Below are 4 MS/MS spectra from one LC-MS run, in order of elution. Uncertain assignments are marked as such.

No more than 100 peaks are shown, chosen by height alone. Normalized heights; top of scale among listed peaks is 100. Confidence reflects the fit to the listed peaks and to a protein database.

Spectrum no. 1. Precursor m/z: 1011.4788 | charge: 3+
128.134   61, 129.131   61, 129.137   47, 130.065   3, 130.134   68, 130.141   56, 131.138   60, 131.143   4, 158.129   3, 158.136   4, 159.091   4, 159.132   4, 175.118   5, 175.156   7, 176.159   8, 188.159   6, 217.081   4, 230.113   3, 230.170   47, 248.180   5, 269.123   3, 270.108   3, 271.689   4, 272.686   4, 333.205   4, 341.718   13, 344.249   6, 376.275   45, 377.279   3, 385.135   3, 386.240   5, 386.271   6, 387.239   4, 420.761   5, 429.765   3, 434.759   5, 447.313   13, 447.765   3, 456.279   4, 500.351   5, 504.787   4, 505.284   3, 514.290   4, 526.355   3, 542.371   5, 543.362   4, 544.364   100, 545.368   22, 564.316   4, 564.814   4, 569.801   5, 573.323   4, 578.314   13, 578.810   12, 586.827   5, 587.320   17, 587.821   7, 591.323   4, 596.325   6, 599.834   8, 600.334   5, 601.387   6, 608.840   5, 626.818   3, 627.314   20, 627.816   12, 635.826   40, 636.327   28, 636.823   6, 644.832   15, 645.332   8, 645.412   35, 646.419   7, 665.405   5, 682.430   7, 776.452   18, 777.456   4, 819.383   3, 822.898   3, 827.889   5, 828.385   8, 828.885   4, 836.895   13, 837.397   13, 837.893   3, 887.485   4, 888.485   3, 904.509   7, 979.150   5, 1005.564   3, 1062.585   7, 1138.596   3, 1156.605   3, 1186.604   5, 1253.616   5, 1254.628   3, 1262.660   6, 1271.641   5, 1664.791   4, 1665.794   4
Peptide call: [TMT6plex]-RRASWAS[Phospho]EN[Deamidated]GETDAEGTQMTPAK[TMT6plex], probability 0.90
Fragment assignments:
- 376.28: y1
- 447.31: y2
- 544.36: y3
- 272.69: y3^2
- 645.41: y4
- 776.45: y5
- 904.51: y6
- 1005.56: y7
- 1062.59: y8
- 1262.66: y10
- 1664.79: y14
- 386.27: b1
- 542.37: b2
- 271.69: b2^2
- 526.36: y3-H2O
- 887.49: y6-NH3
- 682.43: b4-H2O
- 341.72: b4-H2O^2
- 434.76: b5-H2O^2
- 578.31: b8-H3PO4^2
- 635.83: b9-H3PO4^2
- 836.90: b13-H3PO4^2
- 217.08: internal-TD
- 230.11: internal-TQ
- 159.09: W immonium
- 230.17: tag ion
- 128.13: tag reporter
- 129.13: tag reporter
- 129.14: tag reporter
- 130.13: tag reporter
- 130.14: tag reporter
- 131.14: tag reporter
- 131.14: tag reporter
- 377.28: y1 13C
- 545.37: y3 13C
- 636.33: b9-H3PO4^2 13C
- 636.82: b9-H3PO4^2 13C2
- 646.42: y4 13C
- 777.46: y5 13C
- 837.40: b13-H3PO4^2 13C
- 837.89: b13-H3PO4^2 13C2
- 888.49: y6-NH3 13C
- 1665.79: y14 13C

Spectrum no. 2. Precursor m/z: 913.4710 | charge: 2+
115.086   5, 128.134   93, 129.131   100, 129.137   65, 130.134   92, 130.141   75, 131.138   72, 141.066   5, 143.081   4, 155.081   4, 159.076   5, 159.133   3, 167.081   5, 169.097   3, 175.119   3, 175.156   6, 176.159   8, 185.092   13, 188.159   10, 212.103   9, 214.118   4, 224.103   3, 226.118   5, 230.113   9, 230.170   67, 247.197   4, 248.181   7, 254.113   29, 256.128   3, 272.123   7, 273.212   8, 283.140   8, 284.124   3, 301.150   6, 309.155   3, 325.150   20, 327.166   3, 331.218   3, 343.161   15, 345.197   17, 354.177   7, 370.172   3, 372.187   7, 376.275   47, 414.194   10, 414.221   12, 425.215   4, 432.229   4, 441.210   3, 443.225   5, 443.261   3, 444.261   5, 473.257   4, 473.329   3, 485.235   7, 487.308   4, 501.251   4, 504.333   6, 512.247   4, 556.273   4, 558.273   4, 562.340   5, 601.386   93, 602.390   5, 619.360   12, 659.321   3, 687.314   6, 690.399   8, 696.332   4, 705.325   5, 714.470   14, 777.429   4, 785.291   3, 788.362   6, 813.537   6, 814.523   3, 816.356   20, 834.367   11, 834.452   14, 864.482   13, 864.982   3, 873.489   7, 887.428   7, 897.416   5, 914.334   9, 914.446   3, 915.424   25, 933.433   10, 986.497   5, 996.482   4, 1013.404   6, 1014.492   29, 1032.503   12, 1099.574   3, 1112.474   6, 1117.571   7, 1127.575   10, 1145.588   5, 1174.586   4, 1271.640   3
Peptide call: [TMT6plex]-DSS[Phospho]GEEVVIPQK[TMT6plex], probability 0.85; alternatively [TMT6plex]-DS[Phospho]SGEEVVIPQK[TMT6plex], probability 0.15
Fragment assignments under the best match:
- 376.28: y1
- 504.33: y2
- 601.39: y3
- 714.47: y4
- 813.54: y5
- 345.20: b1
- 432.23: b2
- 785.29: b5
- 1013.40: b7
- 1112.47: b8
- 487.31: y2-NH3
- 414.22: b2-H2O
- 501.25: b3-H3PO4
- 558.27: b4-H3PO4
- 687.31: b5-H3PO4
- 816.36: b6-H3PO4
- 915.42: b7-H3PO4
- 1014.49: b8-H3PO4
- 1127.58: b9-H3PO4
- 864.48: precursor-H3PO4^2
- 230.17: tag ion
- 128.13: tag reporter
- 129.13: tag reporter
- 129.14: tag reporter
- 130.13: tag reporter
- 130.14: tag reporter
- 131.14: tag reporter
- 602.39: y3 13C
- 864.98: precursor-H3PO4^2 13C

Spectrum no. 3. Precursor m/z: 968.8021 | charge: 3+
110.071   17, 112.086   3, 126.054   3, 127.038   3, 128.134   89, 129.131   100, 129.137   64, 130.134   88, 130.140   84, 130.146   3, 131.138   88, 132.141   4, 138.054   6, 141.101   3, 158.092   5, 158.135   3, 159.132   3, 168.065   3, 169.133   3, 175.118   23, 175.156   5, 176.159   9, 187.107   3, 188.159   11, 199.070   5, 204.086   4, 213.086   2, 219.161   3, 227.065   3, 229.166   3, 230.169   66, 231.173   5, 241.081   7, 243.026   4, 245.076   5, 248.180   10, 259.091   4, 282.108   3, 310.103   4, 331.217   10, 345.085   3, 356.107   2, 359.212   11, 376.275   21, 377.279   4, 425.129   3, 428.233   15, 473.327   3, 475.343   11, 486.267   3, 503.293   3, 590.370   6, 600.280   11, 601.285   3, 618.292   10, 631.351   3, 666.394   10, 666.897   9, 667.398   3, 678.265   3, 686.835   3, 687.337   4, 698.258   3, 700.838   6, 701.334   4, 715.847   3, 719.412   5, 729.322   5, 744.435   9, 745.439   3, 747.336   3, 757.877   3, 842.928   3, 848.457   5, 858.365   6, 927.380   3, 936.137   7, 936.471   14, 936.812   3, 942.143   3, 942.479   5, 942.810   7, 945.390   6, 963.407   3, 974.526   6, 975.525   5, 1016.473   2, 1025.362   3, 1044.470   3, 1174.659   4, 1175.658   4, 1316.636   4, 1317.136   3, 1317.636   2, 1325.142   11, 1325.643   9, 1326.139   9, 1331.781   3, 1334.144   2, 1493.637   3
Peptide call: [TMT6plex]-ES[Phospho]GDEESVSQTDK[TMT6plex]TELQNTLR, probability 0.40; alternatively [TMT6plex]-ESGDEESVS[Phospho]QTDK[TMT6plex]TELQNTLR, probability 0.30; alternatively [TMT6plex]-ESGDEES[Phospho]VSQTDK[TMT6plex]TELQNTLR, probability 0.25
Fragment assignments under the best match:
- 175.12: y1
- 503.29: y4
- 631.35: y5
- 744.44: y6
- 974.53: y8
- 1331.78: y9
- 666.39: y9^2
- 359.21: b1
- 698.26: b4
- 158.09: y1-NH3
- 486.27: y4-NH3
- 428.23: b2-H3PO4
- 600.28: b4-H3PO4
- 729.32: b5-H3PO4
- 858.37: b6-H3PO4
- 945.39: b7-H3PO4
- 1025.36: b7-H2O
- 1044.47: b8-H3PO4
- 331.22: a1
- 936.14: precursor-H3PO4^3
- 112.09: R-NH3 immonium
- 230.17: tag ion
- 128.13: tag reporter
- 129.13: tag reporter
- 129.14: tag reporter
- 130.13: tag reporter
- 130.14: tag reporter
- 130.15: tag reporter
- 131.14: tag reporter
- 132.14: tag reporter 13C
- 231.17: tag ion 13C
- 601.29: b4-H3PO4 13C
- 666.90: y9^2 13C
- 667.40: y9^2 13C2
- 745.44: y6 13C
- 936.47: precursor-H3PO4^3 13C
- 936.81: precursor-H3PO4^3 13C2
- 975.53: y8 13C

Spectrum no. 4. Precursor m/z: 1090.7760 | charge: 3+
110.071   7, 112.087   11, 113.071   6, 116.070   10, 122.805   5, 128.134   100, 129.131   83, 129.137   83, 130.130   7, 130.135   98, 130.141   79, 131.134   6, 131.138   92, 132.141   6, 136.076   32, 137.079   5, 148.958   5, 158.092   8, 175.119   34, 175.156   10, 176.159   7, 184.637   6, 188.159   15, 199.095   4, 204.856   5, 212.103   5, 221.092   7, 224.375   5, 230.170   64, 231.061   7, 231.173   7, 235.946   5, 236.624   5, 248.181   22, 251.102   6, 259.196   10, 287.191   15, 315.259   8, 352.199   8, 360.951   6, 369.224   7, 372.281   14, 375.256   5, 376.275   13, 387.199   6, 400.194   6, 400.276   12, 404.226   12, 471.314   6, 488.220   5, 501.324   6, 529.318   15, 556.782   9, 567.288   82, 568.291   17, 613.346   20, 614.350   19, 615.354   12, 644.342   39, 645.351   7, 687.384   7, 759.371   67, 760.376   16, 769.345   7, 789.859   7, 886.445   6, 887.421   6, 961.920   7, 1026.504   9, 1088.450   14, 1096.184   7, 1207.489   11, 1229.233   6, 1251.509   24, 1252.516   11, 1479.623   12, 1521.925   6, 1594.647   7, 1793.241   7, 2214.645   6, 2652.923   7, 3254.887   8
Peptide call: [TMT6plex]-GLEDDQRS[Phospho]MGYDDLDYGMMSDYGTAR, probability 0.99
Fragment assignments:
- 175.12: y1
- 404.23: y4
- 567.29: y5
- 769.35: y7
- 1088.45: y10
- 1251.51: y11
- 1479.62: y13
- 1594.65: y14
- 287.19: b1
- 400.28: b2
- 529.32: b3
- 644.34: b4
- 759.37: b5
- 887.42: b6
- 158.09: y1-NH3
- 387.20: y4-NH3
- 1207.49: y21-H3PO4^2
- 1026.50: b7-NH3
- 556.78: b8-H3PO4^2
- 789.86: b12-H3PO4^2
- 259.20: a1
- 372.28: a2
- 501.32: a3
- 221.09: internal-GY
- 231.06: internal-DD
- 400.19: internal-DQR
- 112.09: R-NH3 immonium
- 136.08: Y immonium
- 230.17: tag ion
- 128.13: tag reporter
- 129.13: tag reporter
- 129.14: tag reporter
- 130.13: tag reporter
- 130.14: tag reporter
- 130.14: tag reporter
- 131.13: tag reporter
- 131.14: tag reporter
- 132.14: tag reporter 13C
- 137.08: Y immonium 13C
- 231.17: tag ion 13C
- 568.29: y5 13C
- 645.35: b4 13C
- 760.38: b5 13C
- 1252.52: y11 13C

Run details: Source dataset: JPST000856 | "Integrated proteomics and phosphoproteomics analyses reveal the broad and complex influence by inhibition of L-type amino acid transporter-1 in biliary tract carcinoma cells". Taxonomy: Homo sapiens. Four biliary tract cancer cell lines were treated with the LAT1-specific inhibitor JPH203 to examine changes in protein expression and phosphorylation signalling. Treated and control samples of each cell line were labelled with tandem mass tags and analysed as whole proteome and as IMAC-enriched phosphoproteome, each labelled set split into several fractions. Experimental condition: strain: KKU-213; material: biliary tract cancer cells; extract: IMAC phosphopeptide enrichment. The proteins were cleaved with trypsin. Tandem mass spectra were obtained on Q Exactive.